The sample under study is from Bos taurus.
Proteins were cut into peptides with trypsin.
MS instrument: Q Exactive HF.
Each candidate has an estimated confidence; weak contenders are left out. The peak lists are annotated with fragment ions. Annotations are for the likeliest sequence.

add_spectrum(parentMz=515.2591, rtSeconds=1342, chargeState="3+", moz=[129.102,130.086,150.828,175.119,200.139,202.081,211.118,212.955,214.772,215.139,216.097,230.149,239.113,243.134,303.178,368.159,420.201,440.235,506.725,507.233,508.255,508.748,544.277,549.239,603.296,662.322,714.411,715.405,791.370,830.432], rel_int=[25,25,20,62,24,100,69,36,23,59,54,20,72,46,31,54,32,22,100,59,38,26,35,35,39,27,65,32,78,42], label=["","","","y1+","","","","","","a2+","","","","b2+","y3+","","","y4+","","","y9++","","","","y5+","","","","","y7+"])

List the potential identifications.
LESQAGQQVYHGAR (confidence 99%)

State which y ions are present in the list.
y1, y3, y4, y5, y7 and y9.

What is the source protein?
Tuberin (TSC2, A0A3Q1MMP5), residues 1069 to 1082.

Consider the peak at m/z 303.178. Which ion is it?
mz=303.178; ion=y3+; description=the last 3 residues (GAR), charge 1+

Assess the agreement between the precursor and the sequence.
The theoretical m/z is 515.2586, which gives an error of +1.0 ppm.